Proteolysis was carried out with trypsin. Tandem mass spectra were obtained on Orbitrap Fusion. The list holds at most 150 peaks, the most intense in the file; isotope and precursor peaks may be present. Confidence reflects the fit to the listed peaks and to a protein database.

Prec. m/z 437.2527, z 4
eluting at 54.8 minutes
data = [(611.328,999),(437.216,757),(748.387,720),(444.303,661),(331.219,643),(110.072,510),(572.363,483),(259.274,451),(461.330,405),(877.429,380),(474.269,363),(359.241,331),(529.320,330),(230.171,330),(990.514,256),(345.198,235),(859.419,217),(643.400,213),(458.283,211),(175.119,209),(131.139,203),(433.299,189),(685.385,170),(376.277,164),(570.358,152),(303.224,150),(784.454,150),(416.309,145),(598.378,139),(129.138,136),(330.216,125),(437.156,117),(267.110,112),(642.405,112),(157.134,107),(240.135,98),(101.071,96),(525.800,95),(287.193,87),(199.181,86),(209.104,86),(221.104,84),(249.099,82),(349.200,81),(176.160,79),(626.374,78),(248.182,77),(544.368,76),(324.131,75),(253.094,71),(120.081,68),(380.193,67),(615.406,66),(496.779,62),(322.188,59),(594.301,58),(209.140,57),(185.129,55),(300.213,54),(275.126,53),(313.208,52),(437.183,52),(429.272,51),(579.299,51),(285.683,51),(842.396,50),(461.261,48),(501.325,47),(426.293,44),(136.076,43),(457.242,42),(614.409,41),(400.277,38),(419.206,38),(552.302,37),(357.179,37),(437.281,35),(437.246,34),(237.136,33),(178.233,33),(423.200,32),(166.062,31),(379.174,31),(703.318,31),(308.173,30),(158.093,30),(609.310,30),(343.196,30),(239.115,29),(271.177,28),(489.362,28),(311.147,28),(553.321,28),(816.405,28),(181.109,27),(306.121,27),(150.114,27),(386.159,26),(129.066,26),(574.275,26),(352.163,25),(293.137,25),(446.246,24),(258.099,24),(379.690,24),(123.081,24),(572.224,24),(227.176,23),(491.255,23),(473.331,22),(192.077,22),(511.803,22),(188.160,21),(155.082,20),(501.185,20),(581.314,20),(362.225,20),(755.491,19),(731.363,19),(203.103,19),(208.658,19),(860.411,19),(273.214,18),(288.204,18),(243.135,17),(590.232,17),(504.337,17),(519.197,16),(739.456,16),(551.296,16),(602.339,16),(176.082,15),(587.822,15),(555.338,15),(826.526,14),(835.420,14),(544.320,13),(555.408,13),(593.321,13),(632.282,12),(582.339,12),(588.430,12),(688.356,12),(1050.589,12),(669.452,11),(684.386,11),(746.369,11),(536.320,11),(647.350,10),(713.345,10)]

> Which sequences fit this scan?
(tmt)-TLQALIEHHDALR - 99%

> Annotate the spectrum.
- y1+, 175.119
- y2+, 288.204
- y3+, 359.241
- y4+, 474.269
- y5+, 611.328
- y6+, 748.387
- y7+, 877.429
- y8+, 990.514
- y9++, 552.302
- y10++, 587.822
- b1+, 331.219
- b2+, 444.303
- b3+, 572.363
- b4+, 643.400
- y1-NH3+, 158.093
- y2-NH3+, 271.177
- y4-NH3+, 457.242
- y5-H2O+, 593.321
- y5-NH3+, 594.301
- y6-NH3+, 731.363
- y7-H2O+, 859.419
- y7-NH3+, 860.411
- b2-H2O+, 426.293
- b3-NH3+, 555.338
- b4-NH3+, 626.374
- b5-NH3+, 739.456
- a1+, 303.224
- a2+, 416.309
- a3+, 544.368
- a4+, 615.406
- AL-CO internal, 157.134
- AL internal, 185.129
- LI-CO internal, 199.181
- LI internal, 227.176
- EH-CO internal, 239.115
- IE internal, 243.135
- EH-H2O internal, 249.099
- HD internal, 253.094
- EH internal, 267.110
- HH internal, 275.126
- HDA internal, 324.131
- IEH internal, 380.193
- HDAL internal, 437.216
- EHHD internal, 519.197
- Q immonium, 101.071
- H immonium, 110.072
- whole tag, 230.171
- reporter, 129.138
- reporter, 131.139